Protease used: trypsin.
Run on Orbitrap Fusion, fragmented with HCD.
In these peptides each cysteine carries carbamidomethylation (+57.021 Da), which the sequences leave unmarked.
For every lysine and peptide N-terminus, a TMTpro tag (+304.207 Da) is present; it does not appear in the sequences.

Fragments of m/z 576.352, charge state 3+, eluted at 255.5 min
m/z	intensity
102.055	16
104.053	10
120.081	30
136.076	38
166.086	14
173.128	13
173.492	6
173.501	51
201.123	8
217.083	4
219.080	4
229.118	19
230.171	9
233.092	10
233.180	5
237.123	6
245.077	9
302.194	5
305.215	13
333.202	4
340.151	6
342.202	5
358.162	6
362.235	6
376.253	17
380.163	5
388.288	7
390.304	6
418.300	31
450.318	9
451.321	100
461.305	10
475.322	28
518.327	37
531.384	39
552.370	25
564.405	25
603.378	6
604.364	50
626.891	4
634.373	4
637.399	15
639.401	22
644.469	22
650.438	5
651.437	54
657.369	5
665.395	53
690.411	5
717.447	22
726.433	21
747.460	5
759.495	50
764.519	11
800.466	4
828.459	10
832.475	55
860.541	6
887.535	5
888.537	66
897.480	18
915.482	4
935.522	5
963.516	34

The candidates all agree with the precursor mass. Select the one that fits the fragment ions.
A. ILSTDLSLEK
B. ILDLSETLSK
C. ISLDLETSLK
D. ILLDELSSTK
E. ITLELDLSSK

D, peptide ILLDELSSTK. Matched b and y ions stand at 3 for A, 5 for B, 4 for C, 9 for D and 2 for E.

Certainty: 99%
Labelled peaks:
imm(E): 102.055
cleaved tag: 305.215
internal LDE-18: 340.151
internal LLD: 342.202
internal LDE: 358.162
a1: 390.304
b1: 418.300
y1: 451.321
b2: 531.384
y2: 552.370
y3: 639.401
b3: 644.469
y4: 726.433
b4: 759.495
a5: 860.541
b5: 888.537